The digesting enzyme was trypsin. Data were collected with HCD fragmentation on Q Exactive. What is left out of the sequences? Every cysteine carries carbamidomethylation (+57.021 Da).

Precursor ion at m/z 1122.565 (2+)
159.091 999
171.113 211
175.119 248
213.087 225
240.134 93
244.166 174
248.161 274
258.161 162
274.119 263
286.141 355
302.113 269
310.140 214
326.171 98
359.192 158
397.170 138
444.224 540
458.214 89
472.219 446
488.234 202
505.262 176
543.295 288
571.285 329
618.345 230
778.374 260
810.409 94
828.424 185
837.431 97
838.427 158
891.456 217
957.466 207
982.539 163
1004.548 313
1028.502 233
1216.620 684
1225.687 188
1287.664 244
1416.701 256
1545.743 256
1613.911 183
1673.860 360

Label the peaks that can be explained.
  248.161 y2
  505.262 y4
  618.345 y5
  778.374 y6
  891.456 y7
  1004.548 y8
  1216.620 y10
  1287.664 y11
  1416.701 y12
  1545.743 y13
  837.431 y14++
  171.113 b2
  286.141 b3
  472.219 b4
  571.285 b5
  828.424 b7
  957.466 b8
  1028.502 b9
  359.192 y3-H2O
  488.234 y4-NH3
  810.409 b7-H2O
  444.224 a4
  543.295 a5
  213.087 internal-PD
  274.119 internal-LC
  302.113 internal-DW
  326.171 internal-PDI
  159.091 imm. W

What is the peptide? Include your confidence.
GLDWVKEEAPDILCLQETK
Probability: 0.99

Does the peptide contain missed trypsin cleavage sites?
1 in total, after K6.

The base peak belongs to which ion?
That peak, m/z 159.091, is imm. W: the immonium ion of tryptophan.